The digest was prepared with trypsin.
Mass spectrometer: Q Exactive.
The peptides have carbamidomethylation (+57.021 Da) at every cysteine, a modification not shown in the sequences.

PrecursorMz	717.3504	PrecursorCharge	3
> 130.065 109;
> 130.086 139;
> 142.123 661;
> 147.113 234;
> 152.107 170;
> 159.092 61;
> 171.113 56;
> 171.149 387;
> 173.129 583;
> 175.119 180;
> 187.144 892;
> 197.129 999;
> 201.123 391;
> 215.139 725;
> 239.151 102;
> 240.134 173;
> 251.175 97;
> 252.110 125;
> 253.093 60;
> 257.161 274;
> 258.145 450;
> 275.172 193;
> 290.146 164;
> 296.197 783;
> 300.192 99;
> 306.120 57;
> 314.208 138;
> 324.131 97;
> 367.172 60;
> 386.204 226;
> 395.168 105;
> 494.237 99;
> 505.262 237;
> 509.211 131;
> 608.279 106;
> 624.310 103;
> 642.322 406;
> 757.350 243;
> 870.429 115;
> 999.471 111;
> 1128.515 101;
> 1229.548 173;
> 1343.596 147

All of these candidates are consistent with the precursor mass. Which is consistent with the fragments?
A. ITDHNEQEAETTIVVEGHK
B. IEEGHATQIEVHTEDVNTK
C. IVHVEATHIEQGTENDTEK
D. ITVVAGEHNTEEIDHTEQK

D, that is, ITVVAGEHNTEEIDHTEQK. Matched b and y ions stand at 2 for A, 1 for B, 1 for C and 11 for D.

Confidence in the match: 99%
Marked peaks: 130.086: y1-NH3 | 147.113: y1 | 171.113: int VA | 173.129: int TV-CO | 187.144: a2 | 197.129: b2-H2O | 201.123: int TV | 215.139: b2 | 252.110: int HN | 253.093: int DH | 257.161: y2-H2O | 258.145: y2-NH3 | 275.172: y2 | 296.197: b3-H2O | 300.192: int TVV | 306.120: int GEH-H2O | 314.208: b3 | 324.131: int GEH | 386.204: y3-H2O | 395.168: int AGEH | 505.262: y4 | 624.310: y5-H2O | 642.322: y5 | 757.350: y6 | 870.429: y7 | 999.471: y8 | 1128.515: y9 | 1343.596: y11